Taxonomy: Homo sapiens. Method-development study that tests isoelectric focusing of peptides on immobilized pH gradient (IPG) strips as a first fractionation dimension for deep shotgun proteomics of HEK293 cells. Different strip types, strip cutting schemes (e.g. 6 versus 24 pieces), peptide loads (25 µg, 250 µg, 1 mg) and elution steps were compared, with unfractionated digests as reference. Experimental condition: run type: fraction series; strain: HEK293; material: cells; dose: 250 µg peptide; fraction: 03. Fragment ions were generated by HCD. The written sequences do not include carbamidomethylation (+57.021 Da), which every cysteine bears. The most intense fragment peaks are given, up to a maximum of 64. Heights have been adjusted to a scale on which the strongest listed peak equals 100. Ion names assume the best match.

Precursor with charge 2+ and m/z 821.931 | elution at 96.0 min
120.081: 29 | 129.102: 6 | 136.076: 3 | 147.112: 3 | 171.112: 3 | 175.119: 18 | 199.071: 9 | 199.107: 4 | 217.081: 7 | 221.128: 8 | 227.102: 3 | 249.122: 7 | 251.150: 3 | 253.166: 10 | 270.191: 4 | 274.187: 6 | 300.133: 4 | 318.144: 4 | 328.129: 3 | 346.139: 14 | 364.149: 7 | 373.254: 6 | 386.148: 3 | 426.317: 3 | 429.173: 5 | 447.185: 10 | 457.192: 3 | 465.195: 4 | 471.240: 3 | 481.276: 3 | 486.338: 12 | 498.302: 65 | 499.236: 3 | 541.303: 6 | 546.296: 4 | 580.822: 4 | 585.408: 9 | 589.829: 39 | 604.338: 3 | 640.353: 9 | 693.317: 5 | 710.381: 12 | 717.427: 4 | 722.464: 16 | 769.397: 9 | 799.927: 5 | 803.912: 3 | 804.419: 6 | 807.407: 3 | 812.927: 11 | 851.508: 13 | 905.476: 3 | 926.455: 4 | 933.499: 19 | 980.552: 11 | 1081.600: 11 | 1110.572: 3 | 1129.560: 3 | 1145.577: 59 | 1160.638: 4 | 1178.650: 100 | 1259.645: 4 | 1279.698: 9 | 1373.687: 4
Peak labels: 120.081 [Imm-F], 171.112 [internal TP-CO], 175.119 [y1], 199.071 [b2-H2O], 199.107 [internal TP], 217.081 [b2], 221.128 [internal FT-CO], 249.122 [internal FT], 274.187 [y2], 346.139 [b3-H2O], 364.149 [b3], 373.254 [y3], 447.185 [b4-H2O], 457.192 [internal PTEE], 465.195 [b4], 486.338 [y4], 541.303 [y9++], 580.822 [y10-H2O++], 585.408 [y5], 589.829 [y10++], 640.353 [y11++], 693.317 [internal PTEEHV], 722.464 [y6], 851.508 [y7], 980.552 [y8], 1081.600 [y9], 1160.638 [y10-H2O], 1178.650 [y10], 1279.698 [y11]
ID: ESFTPTEEHVLVVR - strong
Elemental formula: C73H115N19O24 | Monoisotopic mass: 1641.8362 Da | Bonds covered: 12 of 13 | Protein: Sphingomyelin phosphodiesterase 4 (SMPD4, Q9NXE4) | Location: 357-370 | Species: Homo sapiens | Measured neutral mass: 1641.847 Da